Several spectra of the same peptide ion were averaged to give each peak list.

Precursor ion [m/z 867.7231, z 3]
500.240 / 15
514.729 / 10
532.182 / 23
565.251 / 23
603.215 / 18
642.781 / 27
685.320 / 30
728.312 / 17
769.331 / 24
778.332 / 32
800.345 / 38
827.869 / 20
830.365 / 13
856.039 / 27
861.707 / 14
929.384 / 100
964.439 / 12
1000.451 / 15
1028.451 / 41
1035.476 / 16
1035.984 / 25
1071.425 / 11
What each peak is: [(500.240, "y4"), (514.729, "y10 2+"), (532.182, "b5"), (565.251, "y11 2+"), (603.215, "b6"), (642.781, "b13 2+"), (685.320, "y7"), (778.332, "b16-H2O 2+"), (800.345, "y8"), (827.869, "b17-H2O 2+"), (861.707, "parent-H2O 3+"), (929.384, "y9"), (964.439, "y19 2+"), (1028.451, "y10"), (1035.476, "y21 2+"), (1035.984, "y21 2+ isotope")]
Sequence: (+42.01)-ASDSEAAAHSTLTSTTVEDGGAHESK
Probability correct: 0.90
Modifications: acetylation on the N-terminus; Bond coverage: 10 of 25; Order not shown by the fragments: A1-E5, A8-T13, S14-T15, G20-A22, H23-K26

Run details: Species sampled: Zea mays. Precursor fragmentation: CID.